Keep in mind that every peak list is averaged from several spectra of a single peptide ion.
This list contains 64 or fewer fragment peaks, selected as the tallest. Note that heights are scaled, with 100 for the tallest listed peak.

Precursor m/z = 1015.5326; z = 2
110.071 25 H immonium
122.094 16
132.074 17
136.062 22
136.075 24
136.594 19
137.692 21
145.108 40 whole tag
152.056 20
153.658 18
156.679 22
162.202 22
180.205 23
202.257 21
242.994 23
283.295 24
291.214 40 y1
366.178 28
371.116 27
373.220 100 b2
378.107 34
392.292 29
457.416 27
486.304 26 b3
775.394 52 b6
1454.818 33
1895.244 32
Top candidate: [+144.1021]-IDISSDIIHC[+57.0215]NNNVK[+144.1021]
Est. probability: 90%
Matched intensity: 36%

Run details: The sample was prepared from Plasmodium falciparum. Note that fragmentation was by HCD.